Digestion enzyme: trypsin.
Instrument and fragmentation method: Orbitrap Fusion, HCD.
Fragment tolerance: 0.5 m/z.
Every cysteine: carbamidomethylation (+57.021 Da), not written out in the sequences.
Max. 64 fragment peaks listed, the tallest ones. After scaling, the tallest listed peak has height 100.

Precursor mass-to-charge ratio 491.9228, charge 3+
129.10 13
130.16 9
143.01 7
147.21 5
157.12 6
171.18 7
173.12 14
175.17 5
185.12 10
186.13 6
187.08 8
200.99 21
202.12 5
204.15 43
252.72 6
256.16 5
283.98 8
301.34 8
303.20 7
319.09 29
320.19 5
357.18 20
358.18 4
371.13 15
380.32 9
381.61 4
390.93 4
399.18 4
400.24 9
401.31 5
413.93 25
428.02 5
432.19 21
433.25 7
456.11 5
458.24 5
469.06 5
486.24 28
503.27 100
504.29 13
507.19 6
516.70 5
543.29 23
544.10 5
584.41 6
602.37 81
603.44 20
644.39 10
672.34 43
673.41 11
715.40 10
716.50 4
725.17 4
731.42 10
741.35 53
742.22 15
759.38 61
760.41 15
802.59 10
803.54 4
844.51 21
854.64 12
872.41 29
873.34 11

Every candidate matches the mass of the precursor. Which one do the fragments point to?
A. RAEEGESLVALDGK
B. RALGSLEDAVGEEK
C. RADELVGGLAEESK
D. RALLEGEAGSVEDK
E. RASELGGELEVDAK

Final answer: A, RAEEGESLVALDGK. Tally of matched b and y ions: 17 for A, 3 for B, 4 for C, 3 for D and 4 for E.

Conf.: high
Ion assignments: 129.10 (a1 or y1-H2O); 147.21 (y1); 187.08 (y2-NH3); 204.15 (y2); 319.09 (y3); 357.18 (b3); 371.13 (b7-H2O^2+); 380.32 (b7^2+); 432.19 (y4); 433.25 (y4 M+1); 503.27 (y5); 504.29 (y5 M+1); 543.29 (b5); 544.10 (b5 M+1); 584.41 (y6-H2O); 602.37 (y6); 603.44 (y6 M+1); 672.34 (b6); 673.41 (b6 M+1); 715.40 (y7); 716.50 (y7 M+1); 741.35 (b7-H2O); 742.22 (b7-H2O M+1); 759.38 (b7); 760.41 (b7 M+1); 802.59 (y8); 803.54 (y8 M+1); 872.41 (b8); 873.34 (b8 M+1)